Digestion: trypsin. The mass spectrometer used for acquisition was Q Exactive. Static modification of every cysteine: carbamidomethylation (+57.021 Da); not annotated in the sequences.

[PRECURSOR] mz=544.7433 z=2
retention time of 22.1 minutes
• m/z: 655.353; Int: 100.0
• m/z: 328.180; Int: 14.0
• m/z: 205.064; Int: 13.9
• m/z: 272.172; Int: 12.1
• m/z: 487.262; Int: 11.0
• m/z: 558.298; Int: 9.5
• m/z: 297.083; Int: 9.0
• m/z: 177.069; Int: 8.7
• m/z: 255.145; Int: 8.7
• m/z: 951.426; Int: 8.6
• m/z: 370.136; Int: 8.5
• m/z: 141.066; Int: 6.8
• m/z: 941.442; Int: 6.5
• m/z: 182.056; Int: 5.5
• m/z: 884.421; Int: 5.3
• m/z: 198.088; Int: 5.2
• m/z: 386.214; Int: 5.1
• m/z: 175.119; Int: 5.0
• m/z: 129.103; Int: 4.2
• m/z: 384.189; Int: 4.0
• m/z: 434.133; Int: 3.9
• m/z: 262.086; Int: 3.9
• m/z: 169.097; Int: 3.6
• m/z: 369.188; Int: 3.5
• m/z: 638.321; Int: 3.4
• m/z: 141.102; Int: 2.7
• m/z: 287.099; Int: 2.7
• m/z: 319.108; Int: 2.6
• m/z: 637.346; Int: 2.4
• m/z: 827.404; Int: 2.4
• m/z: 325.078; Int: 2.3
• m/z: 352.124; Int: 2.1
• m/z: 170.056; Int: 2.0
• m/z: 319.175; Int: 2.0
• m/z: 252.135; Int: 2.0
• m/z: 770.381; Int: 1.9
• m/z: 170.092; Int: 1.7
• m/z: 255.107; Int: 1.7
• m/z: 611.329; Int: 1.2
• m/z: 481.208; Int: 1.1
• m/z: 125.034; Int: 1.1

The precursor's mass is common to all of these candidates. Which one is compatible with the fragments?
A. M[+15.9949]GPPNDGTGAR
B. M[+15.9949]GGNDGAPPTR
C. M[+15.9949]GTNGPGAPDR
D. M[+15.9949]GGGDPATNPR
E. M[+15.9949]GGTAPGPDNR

D (M[+15.9949]GGGDPATNPR). Looking at matched b and y ions, we get 4 for A, 6 for B, 4 for C, 15 for D and 6 for E.

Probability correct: 0.99
Peak annotations: 175.119 = y1 | 272.172 = y2 | 386.214 = y3 | 487.262 = y4 | 558.298 = y5 | 655.353 = y6 | 328.180 = y6^2+ | 770.381 = y7 | 827.404 = y8 | 884.421 = y9 | 941.442 = y10 | 205.064 = b2 | 262.086 = b3 | 319.108 = b4 | 434.133 = b5 | 255.145 = y2-NH3 | 369.188 = y3-NH3 | 637.346 = y6-H2O | 638.321 = y6-NH3 | 319.175 = y6-H2O^2+ | 141.066 = b2-CH4SO | 198.088 = b3-CH4SO | 255.107 = b4-CH4SO | 370.136 = b5-CH4SO | 177.069 = a2 | 141.102 = int PA-CO | 169.097 = int PA | 287.099 = int GGGD | 384.189 = int PATN